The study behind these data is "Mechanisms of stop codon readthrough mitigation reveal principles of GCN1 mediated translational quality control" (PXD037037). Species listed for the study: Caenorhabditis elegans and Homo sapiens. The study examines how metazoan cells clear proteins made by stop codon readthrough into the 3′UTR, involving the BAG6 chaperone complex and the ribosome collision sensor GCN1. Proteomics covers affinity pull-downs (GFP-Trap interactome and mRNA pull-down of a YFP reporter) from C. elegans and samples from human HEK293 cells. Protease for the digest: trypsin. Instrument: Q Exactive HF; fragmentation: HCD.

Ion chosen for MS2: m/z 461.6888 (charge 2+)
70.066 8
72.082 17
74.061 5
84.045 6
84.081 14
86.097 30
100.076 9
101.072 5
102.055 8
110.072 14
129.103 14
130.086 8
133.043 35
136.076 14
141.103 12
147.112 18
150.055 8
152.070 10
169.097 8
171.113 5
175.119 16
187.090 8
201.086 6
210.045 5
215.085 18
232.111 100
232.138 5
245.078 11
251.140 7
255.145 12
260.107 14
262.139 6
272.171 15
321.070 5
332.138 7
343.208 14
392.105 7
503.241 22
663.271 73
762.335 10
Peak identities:
175.119 y1
272.171 y2
343.208 y3
503.241 y4
663.271 y5
332.138 y5^2+
762.335 y6
260.107 b2
255.145 y2-17
133.043 a1
232.111 a2
141.103 int(AP-28)
169.097 int(AP)
321.070 int(C(cam)C(cam))
392.105 int(C(cam)C(cam)A)
70.066 immonium P
72.082 immonium V
Possible identities:
  C(cam)VC(cam)C(cam)APR (confidence 0.99)
Chemical formula: C34H59N13O11S3
Error: +1.2 ppm
Share of listed intensity explained: 61%
Backbone bonds with an ion: 6 of 6
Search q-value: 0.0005
Protein match: PERMeable eggshell (perm-4, O44144)
Organism: Caenorhabditis elegans